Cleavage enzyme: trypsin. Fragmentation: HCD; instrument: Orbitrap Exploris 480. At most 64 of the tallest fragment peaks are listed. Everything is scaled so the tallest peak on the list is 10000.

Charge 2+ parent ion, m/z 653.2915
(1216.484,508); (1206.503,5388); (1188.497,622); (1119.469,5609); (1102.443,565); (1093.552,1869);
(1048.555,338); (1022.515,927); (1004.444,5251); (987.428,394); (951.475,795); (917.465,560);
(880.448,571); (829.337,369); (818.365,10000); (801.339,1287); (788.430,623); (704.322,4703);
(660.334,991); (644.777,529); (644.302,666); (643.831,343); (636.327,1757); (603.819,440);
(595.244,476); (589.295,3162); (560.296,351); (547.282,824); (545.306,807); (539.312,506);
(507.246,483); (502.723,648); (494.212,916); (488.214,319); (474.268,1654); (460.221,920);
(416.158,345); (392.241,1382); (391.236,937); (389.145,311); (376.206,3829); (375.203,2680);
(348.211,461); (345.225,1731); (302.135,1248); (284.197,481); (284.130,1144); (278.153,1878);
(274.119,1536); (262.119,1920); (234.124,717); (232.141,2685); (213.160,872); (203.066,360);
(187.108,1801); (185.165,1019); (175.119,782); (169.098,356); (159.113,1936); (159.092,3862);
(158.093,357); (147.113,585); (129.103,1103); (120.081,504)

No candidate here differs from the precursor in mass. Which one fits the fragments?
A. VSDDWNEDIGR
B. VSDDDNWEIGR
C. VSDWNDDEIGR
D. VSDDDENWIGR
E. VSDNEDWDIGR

Answer: C
Count of matched b and y ions: 10 for A, 11 for B, 14 for C, 9 for D and 9 for E.

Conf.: very strong
What each peak is: y1-17 at 158.093, imm(W) at 159.092, a2 at 159.113, b2-18 at 169.098, y1 at 175.119, b2 at 187.108, internal SD at 203.066, y2 at 232.141, b3 at 302.135, y3 at 345.225, internal SDW at 389.145, internal DWN at 416.158, a4 at 460.221, y4 at 474.268, b4 at 488.214, y8-17(2+) at 494.212, y8(2+) at 502.723, y5 at 589.295, y10-17(2+) at 595.244, precursor-17(2+) at 644.777, y6 at 704.322, y7-17 at 801.339, y7 at 818.365, y8 at 1004.444, y9-17 at 1102.443, y9 at 1119.469, y10-18 at 1188.497, y10 at 1206.503